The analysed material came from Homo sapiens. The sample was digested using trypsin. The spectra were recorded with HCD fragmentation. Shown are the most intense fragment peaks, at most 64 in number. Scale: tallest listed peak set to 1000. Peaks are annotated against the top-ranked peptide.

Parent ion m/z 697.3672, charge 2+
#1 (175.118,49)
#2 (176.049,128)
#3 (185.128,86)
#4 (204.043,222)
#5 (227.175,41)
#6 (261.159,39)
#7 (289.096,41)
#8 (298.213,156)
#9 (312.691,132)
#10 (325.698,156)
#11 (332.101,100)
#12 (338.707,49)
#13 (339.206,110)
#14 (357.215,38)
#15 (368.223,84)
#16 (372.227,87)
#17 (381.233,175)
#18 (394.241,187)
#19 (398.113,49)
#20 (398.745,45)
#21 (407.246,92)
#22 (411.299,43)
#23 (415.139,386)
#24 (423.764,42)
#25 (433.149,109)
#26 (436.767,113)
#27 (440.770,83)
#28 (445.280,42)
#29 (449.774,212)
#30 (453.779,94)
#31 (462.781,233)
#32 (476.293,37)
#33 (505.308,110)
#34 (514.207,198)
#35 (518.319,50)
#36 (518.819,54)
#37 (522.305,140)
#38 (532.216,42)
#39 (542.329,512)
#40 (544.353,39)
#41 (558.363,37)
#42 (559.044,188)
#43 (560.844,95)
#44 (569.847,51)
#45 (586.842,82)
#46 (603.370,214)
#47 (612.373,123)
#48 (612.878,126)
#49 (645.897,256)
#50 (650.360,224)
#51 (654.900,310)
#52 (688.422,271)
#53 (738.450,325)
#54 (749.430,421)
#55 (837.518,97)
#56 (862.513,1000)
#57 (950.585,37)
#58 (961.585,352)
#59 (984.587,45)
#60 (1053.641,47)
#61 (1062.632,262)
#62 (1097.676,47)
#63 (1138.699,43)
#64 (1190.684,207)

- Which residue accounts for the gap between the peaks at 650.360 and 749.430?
  The spacing comes out at 99.070. That corresponds to valine (V), residue mass 99.068.

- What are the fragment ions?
  m/z 175.12: y1 +R
m/z 522.31: y4 +SFL
m/z 650.36: y5 +Q
m/z 749.43: y6 +V
m/z 862.51: y7 +I
m/z 961.59: y8 +V
m/z 1062.63: y9 +T
m/z 1190.68: y10 +Q
m/z 204.04: b1 +(+43.01)-C(+57.02)
m/z 332.10: b2 +Q
m/z 433.15: b3 +T
m/z 532.22: b4 +V
m/z 586.84: y10-H2O 2+
m/z 415.14: b3-H2O
m/z 514.21: b4-H2O
m/z 176.05: a1
m/z 261.16: internal FL

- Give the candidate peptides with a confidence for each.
  (+43.01)-C(+57.02)QTVIVQSFLR
Confidence: 99%

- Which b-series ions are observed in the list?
  b1, b2, b3 and b4.